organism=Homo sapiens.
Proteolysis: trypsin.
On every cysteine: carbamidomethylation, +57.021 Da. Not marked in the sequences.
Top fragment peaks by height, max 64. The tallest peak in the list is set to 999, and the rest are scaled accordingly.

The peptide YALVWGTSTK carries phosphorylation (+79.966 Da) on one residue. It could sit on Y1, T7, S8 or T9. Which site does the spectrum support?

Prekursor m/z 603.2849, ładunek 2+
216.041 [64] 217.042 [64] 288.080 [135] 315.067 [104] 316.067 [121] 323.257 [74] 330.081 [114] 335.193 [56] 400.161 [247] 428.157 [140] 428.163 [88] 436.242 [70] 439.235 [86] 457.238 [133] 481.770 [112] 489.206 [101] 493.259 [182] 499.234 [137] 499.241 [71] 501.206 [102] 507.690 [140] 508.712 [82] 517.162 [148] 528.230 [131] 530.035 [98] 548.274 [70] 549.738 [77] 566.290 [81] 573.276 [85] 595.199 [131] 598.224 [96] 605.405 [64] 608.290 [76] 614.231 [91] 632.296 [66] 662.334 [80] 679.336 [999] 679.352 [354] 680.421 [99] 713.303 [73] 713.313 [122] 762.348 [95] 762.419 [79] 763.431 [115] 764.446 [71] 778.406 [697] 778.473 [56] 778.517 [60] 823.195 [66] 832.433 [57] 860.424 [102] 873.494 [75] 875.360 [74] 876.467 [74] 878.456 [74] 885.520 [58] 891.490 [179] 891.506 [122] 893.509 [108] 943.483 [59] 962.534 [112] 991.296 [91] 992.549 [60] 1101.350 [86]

The fragment evidence, y5 at 493.259, y6 at 679.336 and y7 at 778.406, agrees with Y1 but not with T7. y5 at 493.259, y6 at 679.336 and y7 at 778.406 can be explained by Y1 but not by S8. The observation of y5 at 493.259, y6 at 679.336 and y7 at 778.406 is consistent with Y1 and inconsistent with T9. The modification resides on Y1; written in full, Y(+79.97)ALVWGTSTK.

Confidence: firm, 99%
Identified fragments: 216.041 is a1 | 335.193 is y3 | 400.161 is a3 | 428.157 is b3 | 436.242 is y4 | 481.770 is y9^2+ | 493.259 is y5 | 679.336 is y6 | 713.303 is b5 | 778.406 is y7 | 873.494 is y8-18 | 891.490 is y8 | 962.534 is y9